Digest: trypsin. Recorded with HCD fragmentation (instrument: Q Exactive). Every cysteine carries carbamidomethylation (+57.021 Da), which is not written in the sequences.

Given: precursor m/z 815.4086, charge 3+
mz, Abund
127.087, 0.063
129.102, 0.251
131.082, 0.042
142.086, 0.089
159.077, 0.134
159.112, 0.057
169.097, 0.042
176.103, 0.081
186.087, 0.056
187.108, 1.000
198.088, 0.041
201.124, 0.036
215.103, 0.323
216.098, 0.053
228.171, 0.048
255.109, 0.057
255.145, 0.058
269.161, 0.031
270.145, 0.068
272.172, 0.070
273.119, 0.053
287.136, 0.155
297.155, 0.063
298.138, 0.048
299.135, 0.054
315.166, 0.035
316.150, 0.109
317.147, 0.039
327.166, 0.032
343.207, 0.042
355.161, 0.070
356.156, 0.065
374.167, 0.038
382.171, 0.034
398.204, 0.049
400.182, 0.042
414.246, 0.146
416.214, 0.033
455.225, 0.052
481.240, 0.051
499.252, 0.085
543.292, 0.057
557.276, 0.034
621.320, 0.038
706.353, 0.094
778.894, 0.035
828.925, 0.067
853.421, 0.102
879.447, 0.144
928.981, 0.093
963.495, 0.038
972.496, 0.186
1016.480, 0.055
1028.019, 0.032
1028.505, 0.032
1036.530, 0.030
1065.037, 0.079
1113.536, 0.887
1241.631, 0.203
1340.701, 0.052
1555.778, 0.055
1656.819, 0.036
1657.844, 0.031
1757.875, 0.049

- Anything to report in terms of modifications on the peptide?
  No, none to report.

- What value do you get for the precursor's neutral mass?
  The value is 2443.204 Da, the product of (m/z − 1.00728) and 3.

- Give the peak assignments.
  272.172 y2 | 343.207 y3 | 414.246 y4 | 543.292 y5 | 706.353 y6 | 853.421 y7 | 1016.480 y8 | 1113.536 y9 | 557.276 y9²⁺ | 1241.631 y10 | 621.320 y10²⁺ | 1340.701 y11 | 1555.778 y14 | 828.925 y15²⁺ | 1757.875 y16 | 879.447 y16²⁺ | 928.981 y17²⁺ | 972.496 y18²⁺ | 1036.530 y19²⁺ | 1065.037 y20²⁺ | 215.103 b2 | 316.150 b3 | 255.145 y2-NH3 | 963.495 y18-H2O²⁺ | 1028.019 y19-NH3²⁺ | 298.138 b3-H2O | 355.161 b4-H2O | 187.108 a2 | 131.082 int. TG-CO | 159.077 int. TG | 169.097 int. AP | 186.087 int. GQ | 198.088 int. QS-H2O | 201.124 int. VT | 216.098 int. QS | 228.171 int. VK | 255.109 int. GQS-H2O | 273.119 int. GQS | 287.136 int. TGQ | 297.155 int. QSV-H2O | 315.166 int. QSV | 317.147 int. TTGG | 374.167 int. TGQS | 416.214 int. QSVT

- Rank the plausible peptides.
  {"DVTGQSVTTGGTVKPYFYEAAPR": "high, 99%"}

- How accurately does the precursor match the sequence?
  The error is +0.8 ppm, given a calculated m/z of 815.4079.

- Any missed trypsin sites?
  There are none.

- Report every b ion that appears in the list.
  b2 and b3.